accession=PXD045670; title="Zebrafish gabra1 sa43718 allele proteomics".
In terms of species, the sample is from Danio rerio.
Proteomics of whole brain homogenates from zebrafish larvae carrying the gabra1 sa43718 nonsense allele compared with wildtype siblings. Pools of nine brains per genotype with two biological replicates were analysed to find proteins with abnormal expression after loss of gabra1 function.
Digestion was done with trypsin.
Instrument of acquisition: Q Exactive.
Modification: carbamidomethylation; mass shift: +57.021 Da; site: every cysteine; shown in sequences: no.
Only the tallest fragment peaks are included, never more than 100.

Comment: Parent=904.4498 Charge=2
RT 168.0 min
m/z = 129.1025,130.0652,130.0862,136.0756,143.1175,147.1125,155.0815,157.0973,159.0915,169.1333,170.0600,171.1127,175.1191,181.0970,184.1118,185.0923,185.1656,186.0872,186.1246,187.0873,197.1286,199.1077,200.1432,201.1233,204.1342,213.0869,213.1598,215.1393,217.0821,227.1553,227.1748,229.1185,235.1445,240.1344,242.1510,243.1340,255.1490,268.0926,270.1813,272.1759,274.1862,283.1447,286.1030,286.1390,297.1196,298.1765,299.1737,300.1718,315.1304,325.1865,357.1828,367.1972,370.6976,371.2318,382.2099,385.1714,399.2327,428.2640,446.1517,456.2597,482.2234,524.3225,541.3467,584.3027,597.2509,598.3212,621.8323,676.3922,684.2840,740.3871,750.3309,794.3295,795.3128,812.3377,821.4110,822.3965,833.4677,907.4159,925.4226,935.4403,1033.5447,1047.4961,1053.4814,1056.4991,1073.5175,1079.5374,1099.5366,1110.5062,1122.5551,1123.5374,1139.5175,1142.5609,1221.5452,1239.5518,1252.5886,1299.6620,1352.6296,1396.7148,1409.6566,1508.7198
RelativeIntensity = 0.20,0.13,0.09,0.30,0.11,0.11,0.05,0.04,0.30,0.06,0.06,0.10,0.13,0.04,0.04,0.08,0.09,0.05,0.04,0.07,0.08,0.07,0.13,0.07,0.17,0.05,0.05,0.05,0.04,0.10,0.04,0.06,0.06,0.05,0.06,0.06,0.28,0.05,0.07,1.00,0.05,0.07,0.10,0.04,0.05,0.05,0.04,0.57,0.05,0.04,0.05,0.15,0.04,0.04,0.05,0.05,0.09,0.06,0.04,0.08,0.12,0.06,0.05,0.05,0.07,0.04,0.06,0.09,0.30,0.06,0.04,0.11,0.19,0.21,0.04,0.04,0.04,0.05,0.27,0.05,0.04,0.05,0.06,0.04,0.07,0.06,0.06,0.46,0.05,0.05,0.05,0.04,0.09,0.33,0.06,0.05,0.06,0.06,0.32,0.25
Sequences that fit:
#1 WLVGLEGQIQSDDYGK | 99%
Chemical formula: C81H122N20O27
Monoisotopic mass: 1806.8788 Da
Mass error: +3.4 ppm
Explained intensity: 64%
Bonds covered: 14 of 15
Protein: Spectrin beta chain (sptbn1, A0AB13A3L2)
Residues: 1316-1331
Taxon: Danio rerio
Assigned peaks:
y1-H2O: 129.1025
y1-NH3: 130.0862
immonium Y: 136.0756
int. GL-CO: 143.1175
y1: 147.1125
int. VG: 157.0973
immonium W: 159.0915
int. GL: 171.1127
int. LV-CO: 185.1656
int. GQ: 186.0872
y2-H2O: 186.1246
y2: 204.1342
int. LV: 213.1598
int. LE-CO: 215.1393
int. QI: 242.1510
int. LE: 243.1340
int. LVG: 270.1813
a2: 272.1759
int. EGQ-H2O: 297.1196
b2: 300.1718
int. EGQ: 315.1304
y3: 367.1972
a4: 428.2640
int. QSDD: 446.1517
b4: 456.2597
y4: 482.2234
y5: 597.2509
y6: 684.2840
y7-H2O: 794.3295
y7-NH3: 795.3128
y7: 812.3377
y8-H2O: 907.4159
y8: 925.4226
y9: 1053.4814
y10: 1110.5062
y11-H2O: 1221.5452
y11: 1239.5518
y12: 1352.6296
y13: 1409.6566
y14: 1508.7198